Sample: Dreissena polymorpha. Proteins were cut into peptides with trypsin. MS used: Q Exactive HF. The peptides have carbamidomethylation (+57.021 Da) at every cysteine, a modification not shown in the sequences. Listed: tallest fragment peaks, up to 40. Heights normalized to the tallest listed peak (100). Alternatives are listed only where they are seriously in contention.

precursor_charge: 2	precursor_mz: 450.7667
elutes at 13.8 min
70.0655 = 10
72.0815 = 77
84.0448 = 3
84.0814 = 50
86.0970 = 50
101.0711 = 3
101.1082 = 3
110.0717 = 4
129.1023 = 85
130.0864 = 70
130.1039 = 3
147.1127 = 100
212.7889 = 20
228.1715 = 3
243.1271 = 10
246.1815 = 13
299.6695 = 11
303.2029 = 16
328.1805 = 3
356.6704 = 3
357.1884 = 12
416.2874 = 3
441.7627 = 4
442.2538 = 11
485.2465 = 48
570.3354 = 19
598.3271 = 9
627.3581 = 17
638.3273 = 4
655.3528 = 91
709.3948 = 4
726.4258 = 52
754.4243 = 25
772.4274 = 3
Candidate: RAEQLGVK
Confidence in the match: near certain, 99%
Modifications: none
Formula: C38H69N13O12
Calculated mass: 899.5189 Da
Mass error: -0.0 ppm
Explained intensity: 95%
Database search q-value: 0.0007
Species: Dreissena polymorpha
Ion assignments: y1 = 147.1127; y2 = 246.1815; y3 = 303.2029; y4 = 416.2874; b3 = 357.1884; b4 = 485.2465; b4^2 = 243.1271; b5 = 598.3271; b5^2 = 299.6695; b6 = 655.3528; b6^2 = 328.1805; b7 = 754.4243; y1-H2O = 129.1023; y1-NH3 = 130.0864; y2-H2O = 228.1715; b6-NH3 = 638.3273; a5 = 570.3354; a6 = 627.3581; a7 = 726.4258; precursor-H2O^2 = 441.7627; precursor-NH3^2 = 442.2538; immonium V = 72.0815; immonium E-H2O = 84.0448; immonium K-NH3 = 84.0814; immonium L/I = 86.0970; immonium Q = 101.0711; immonium K = 101.1082; y1-H2O iso1 = 130.1039